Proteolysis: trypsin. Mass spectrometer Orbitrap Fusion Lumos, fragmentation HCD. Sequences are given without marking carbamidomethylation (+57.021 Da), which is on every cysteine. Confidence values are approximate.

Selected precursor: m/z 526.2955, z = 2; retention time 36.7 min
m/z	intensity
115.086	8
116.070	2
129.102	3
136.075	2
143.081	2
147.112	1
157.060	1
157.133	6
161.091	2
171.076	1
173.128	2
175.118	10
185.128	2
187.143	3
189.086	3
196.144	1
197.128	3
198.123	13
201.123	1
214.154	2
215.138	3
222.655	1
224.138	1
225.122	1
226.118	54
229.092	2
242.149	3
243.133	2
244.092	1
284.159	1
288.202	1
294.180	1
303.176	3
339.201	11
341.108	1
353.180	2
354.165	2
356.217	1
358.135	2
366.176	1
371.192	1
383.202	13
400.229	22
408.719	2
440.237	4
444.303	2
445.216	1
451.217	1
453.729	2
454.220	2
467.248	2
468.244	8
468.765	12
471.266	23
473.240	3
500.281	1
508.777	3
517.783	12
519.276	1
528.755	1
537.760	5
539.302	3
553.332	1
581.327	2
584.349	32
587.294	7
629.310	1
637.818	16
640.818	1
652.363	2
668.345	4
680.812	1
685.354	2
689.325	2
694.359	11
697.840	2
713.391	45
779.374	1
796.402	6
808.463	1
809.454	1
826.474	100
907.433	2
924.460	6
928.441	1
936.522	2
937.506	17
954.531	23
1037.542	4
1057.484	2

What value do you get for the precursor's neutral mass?
The calculation (m/z − 1.00728) × 2 returns 1050.576 Da.

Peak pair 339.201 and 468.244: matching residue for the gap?
Between the peaks lies a gap of 129.043, matching glutamate (E), for which the residue mass is 129.043.

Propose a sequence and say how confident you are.
PQLELAPQR (0.99)

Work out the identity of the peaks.
y1 (175.118), y2 (303.176), y3 (400.229), y4 (471.266), y5 (584.349), y6 (713.391), y7 (826.474), y8 (954.531), b2 (226.118), b3 (339.201), b4 (468.244), b5 (581.327), b6 (652.363), y3-NH3 (383.202), y7-H2O (808.463), y7-NH3 (809.454), y8-H2O (936.522), y8-NH3 (937.506), y8-H2O++ (468.765), b4-NH3 (451.217), a2 (198.123), a5 (553.332), prec-NH3++ (517.783), int. LA-CO (157.133), int. LA (185.128), int. QL-CO (214.154), int. LE-CO (215.138), int. LE-H2O (225.122), int. QL (242.149), int. LE (243.133), int. QLE-H2O (353.180), int. LEL (356.217), int. QLE (371.192)

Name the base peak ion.
Identity of m/z 826.474: y7 - the last 7 residues (LELAPQR), charge 1+.

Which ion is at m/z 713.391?
m/z 713.391 is identified as y6, representing the last 6 residues (ELAPQR), charge 1+.

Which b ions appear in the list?
b2, b3, b4, b5 and b6.

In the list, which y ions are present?
y1, y2, y3, y4, y5, y6, y7 and y8.